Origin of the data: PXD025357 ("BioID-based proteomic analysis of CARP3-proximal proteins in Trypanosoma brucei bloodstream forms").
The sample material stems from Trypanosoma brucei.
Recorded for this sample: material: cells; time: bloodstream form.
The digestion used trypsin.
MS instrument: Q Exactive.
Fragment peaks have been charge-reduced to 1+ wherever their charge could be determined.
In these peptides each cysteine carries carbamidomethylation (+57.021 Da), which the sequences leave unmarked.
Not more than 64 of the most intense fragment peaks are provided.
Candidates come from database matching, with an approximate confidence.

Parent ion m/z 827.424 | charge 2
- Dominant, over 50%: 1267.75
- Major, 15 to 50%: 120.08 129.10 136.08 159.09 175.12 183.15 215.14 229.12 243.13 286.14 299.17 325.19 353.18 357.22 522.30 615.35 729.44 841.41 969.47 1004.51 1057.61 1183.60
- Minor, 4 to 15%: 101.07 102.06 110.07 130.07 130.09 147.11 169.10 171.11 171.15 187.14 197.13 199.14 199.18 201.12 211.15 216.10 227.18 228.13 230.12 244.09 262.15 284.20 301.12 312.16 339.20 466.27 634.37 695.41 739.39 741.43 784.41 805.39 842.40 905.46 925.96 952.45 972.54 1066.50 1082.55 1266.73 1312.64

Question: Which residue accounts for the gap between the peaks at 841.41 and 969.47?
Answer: Peak-to-peak difference 128.06; matches glutamine (Q), residue mass 128.06.

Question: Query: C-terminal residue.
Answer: Arginine (R).

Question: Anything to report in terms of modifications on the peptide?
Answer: No modification to report.

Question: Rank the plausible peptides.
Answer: EIVETLQGFDFISR [high]

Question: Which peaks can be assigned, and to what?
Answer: 101.07 Imm-Q, 102.06 a1+, 120.08 Imm-F, 175.12 y1+, 215.14 a2+, 243.13 b2+, 262.15 y2+, 299.17 int. LQG, 522.30 y4+, 784.41 y6+, 841.41 y7+, 952.45 y8-NH3+, 969.47 y8+, 1082.55 y9+, 1183.60 y10+, 1312.64 y11+

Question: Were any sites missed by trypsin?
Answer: None present.

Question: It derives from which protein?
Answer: GMP synthase (glutamine-hydrolyzing) (Tb07.43M14.550, Q57V01), residues 629 to 642.

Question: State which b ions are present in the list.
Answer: b2.

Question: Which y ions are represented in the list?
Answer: y1, y2, y4, y6, y7, y8, y9, y10 and y11.